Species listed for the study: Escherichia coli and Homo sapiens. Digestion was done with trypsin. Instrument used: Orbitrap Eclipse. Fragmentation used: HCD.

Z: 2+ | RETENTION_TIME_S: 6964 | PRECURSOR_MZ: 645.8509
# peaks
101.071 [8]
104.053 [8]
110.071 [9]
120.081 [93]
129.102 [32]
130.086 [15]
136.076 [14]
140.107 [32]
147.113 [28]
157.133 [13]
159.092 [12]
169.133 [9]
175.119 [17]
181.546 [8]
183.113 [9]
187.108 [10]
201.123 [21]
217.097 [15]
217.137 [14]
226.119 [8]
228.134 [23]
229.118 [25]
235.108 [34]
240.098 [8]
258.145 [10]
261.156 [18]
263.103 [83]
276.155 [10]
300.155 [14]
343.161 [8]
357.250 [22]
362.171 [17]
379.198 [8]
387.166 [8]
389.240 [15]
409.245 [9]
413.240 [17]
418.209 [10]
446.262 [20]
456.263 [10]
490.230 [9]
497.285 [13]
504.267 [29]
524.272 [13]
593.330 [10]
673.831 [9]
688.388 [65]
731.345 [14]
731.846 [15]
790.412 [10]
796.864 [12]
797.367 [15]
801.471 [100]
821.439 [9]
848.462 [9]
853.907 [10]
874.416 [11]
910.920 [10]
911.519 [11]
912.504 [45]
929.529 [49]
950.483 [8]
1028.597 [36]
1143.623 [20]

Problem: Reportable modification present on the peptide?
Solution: Yes. To be listed: propionylation on K6.

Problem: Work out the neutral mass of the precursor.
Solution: Taking the proton mass 1.00728 off the m/z and then multiplying by 2 gives 1289.687 Da.

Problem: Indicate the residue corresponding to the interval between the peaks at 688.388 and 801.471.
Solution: Measured gap 113.083 versus residue mass 113.084: a match to leucine or isoleucine (L/I).

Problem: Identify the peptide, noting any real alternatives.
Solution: FDVQLK[Propionyl]DLEK 0.90

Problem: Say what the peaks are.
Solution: y(1) = 147.113, y(2) = 276.155, y(3) = 389.240, y(4) = 504.267, y(5) = 688.388, y(6) = 801.471, y(7) = 929.529, y(8) = 1028.597, y(9) = 1143.623, b(2) = 263.103, b(3) = 362.171, b(4) = 490.230, y(1)-H2O = 129.102, y(1)-NH3 = 130.086, y(2)-H2O = 258.145, y(7)-H2O = 911.519, y(7)-NH3 = 912.504, y(7)-H2O(2+) = 456.263, a(2) = 235.108, internal-DL-CO = 201.123, internal-VQ = 228.134, internal-DL = 229.118, internal-K[Propionyl]D = 300.155, internal-DVQ = 343.161, internal-LK[Propionyl]D = 413.240, immonium Q = 101.071, immonium F = 120.081

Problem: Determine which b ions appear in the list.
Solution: b2, b3 and b4.

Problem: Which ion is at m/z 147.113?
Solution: The ion y(1) gives the peak at m/z 147.113; it corresponds to the last residue (K), charge 1+.